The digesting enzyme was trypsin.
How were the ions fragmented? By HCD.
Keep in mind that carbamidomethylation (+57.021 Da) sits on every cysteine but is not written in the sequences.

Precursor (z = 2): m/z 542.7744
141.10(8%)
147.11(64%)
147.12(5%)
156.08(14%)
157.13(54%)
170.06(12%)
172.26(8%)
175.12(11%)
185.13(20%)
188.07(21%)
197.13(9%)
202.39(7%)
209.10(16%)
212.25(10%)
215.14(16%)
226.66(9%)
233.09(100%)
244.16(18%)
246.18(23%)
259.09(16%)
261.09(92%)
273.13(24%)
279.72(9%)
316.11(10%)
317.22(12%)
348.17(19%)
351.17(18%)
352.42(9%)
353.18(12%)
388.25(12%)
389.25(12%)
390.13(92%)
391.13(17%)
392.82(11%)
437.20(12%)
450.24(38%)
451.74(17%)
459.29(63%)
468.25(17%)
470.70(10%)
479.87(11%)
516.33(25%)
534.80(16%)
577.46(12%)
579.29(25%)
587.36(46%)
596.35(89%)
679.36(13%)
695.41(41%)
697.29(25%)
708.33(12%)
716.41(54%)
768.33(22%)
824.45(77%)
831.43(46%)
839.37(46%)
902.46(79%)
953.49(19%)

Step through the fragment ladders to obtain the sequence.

Precursor m/z 542.7744, charge 2+, neutral mass 1083.534 Da.

With water plus a proton (19.018) as the starting point, the y ladder from the C-terminus reads:
y1 147.11: +128.09 = K
y2 246.18: +99.07 = V
y3 317.22: +71.04 = A
y4 388.25: +71.03 = A
y5 459.29: +71.04 = A
y6 596.35: +137.06 = H
y7 695.41: +99.06 = V
y9 953.49: +258.08 = tentatively E + E
From the end of the y ladder to the whole peptide (MH+): 131.05 = M

The b ions, taken from the N-terminus, build up from a proton (1.007):
b2 261.09: +260.08 = a gap that fits E + M (order open)
b3 390.13: +129.04 = E
b 697.29: +307.16 = an unread stretch
b 768.33: +71.04 = A
b 839.37: +71.04 = A
The last b ion falls 227.16 short of MH+ minus water, which corresponds to a gap that fits K + V (order open)

b 261.09 plus y 953.49 differs from the neutral mass plus two protons by 129.03 = E

The assignment is MEEVHAAAVK, and calculation gives its mass as 1083.538 Da.

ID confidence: 0.99
Fragment assignments: 147.11 -> y1, 209.10 -> HA internal, 233.09 -> a2, 246.18 -> y2, 259.09 -> EE internal, 261.09 -> b2, 317.22 -> y3, 351.17 -> HAAA internal, 388.25 -> y4, 390.13 -> b3, 459.29 -> y5, 468.25 -> y9-H2O^2, 596.35 -> y6, 695.41 -> y7, 697.29 -> b6, 768.33 -> b7, 839.37 -> b8, 953.49 -> y9